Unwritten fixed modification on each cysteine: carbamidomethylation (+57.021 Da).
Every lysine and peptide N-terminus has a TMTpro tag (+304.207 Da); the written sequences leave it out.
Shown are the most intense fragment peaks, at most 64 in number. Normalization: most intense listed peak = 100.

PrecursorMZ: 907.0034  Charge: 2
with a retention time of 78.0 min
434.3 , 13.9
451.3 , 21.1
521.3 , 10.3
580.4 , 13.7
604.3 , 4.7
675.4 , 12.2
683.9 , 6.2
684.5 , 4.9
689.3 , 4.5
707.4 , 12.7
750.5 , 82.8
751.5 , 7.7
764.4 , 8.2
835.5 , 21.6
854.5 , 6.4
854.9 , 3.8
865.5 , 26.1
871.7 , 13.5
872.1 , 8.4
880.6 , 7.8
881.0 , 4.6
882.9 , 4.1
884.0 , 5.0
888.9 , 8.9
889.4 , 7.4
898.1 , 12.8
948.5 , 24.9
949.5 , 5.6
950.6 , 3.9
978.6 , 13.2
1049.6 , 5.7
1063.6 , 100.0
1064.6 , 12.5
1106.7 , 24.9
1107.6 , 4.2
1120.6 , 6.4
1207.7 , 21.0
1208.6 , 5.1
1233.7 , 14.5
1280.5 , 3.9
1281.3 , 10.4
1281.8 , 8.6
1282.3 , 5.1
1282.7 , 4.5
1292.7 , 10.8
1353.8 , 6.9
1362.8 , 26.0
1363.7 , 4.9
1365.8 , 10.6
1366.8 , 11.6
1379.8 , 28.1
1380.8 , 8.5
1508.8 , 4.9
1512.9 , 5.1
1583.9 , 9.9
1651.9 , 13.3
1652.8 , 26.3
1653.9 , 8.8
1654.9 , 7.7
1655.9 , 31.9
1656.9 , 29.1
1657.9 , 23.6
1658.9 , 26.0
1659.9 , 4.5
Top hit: ESWGAIN[Deamidated]GLEK
Confidence: 99%
Modified residues: deamidation on N7; Explained intensity: 59%; Bonds covered: 10 of 10; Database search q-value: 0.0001; Species: Streptomyces formicae
What each peak is: 451.3 (y1); 580.4 (y2); 750.5 (y4); 865.5 (y5); 978.6 (y6); 1049.6 (y7); 1106.7 (y8); 1292.7 (y9); 1379.8 (y10); 434.3 (b1); 521.3 (b2); 707.4 (b3); 764.4 (b4); 835.5 (b5); 948.5 (b6); 1063.6 (b7); 1120.6 (b8); 1233.7 (b9); 1362.8 (b10); 675.4 (y3-H2O); 689.3 (b3-H2O); 898.1 (p-H2O^2+); 751.5 (y4 iso1); 949.5 (b6 iso1); 1064.6 (b7 iso1); 1107.6 (y8 iso1); 1363.7 (b10 iso1); 1380.8 (y10 iso1)

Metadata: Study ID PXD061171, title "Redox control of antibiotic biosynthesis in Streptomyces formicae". Source species: Streptomyces formicae. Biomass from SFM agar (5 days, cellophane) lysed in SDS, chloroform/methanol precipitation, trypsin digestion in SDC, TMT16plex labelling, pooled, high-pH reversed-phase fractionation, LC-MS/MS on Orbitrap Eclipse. The sample: material: whole-cell biomass; medium: SFM agar; time: 5 days growth. The sample was digested using trypsin. The fragmentation method was CID, and the measurements were made on Orbitrap Eclipse. MS2 resolution: low (0.5 m/z tolerance).